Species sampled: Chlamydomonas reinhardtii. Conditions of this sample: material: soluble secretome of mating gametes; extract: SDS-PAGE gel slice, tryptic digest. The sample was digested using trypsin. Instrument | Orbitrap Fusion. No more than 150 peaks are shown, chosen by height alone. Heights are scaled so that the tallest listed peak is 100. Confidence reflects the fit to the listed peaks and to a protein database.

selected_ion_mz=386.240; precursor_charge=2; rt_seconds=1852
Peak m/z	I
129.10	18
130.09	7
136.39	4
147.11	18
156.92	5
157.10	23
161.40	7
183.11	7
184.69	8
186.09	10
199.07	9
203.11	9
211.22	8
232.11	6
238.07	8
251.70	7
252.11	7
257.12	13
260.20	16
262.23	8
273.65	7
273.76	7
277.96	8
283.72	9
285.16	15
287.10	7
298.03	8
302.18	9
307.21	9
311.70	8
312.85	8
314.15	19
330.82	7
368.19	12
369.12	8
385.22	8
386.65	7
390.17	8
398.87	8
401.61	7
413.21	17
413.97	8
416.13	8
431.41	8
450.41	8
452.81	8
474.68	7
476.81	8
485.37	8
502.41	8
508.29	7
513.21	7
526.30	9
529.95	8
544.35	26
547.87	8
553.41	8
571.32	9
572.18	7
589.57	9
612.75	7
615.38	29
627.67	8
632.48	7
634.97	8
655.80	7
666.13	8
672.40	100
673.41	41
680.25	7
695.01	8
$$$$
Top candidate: VGAGQVIK
Conf.: very high
Alternative assignments: nothing close
Formula: C34H62N10O10; Monoisotopic mass: 770.4650 Da; From protein: peptidylprolyl isomerase (CHLRE_12g530300v5, A8IW09); Precursor neutral mass: 770.465 Da
Identified fragments:
m/z 147.11: y1
m/z 260.20: y2
m/z 544.35: y5
m/z 615.38: y6
m/z 672.40: y7
m/z 157.10: b2
m/z 285.16: b4
m/z 413.21: b5
m/z 130.09: y1-NH3
m/z 129.10: a2
m/z 385.22: a5
m/z 186.09: int(GAG)
m/z 257.12: int(AGQ)
m/z 314.15: int(GAGQ)
m/z 673.41: y7 isotope